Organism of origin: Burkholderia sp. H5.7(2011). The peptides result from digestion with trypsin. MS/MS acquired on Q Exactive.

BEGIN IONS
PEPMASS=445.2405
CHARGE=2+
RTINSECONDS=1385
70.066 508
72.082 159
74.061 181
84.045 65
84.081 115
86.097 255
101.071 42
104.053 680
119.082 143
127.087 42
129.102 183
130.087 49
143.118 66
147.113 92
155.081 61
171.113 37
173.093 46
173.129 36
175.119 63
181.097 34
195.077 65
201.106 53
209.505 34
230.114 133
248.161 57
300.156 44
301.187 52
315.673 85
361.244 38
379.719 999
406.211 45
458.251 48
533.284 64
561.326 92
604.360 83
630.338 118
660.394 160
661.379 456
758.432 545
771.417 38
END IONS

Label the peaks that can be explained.
147.113,y1
301.187,y3
604.360,y5
661.379,y6
758.432,y7
379.719,y7++
129.102,y1-H2O
130.087,y1-NH3
201.106,a2
127.087,int(PG-CO)
155.081,int(PG)
458.251,int(PGFR)
70.066,imm(P)
84.081,imm(K-NH3)
104.053,imm(M)

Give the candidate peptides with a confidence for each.
MPGFRPGK (prob. 99%)

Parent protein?
Trigger factor (tig, A0AAE8T1F5, Burkholderia cepacia), residues 41 to 48; number of other genes with the same peptide: 1.

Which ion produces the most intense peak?
m/z 379.719, ion y7++, the last 7 residues (PGFRPGK), charge 2+.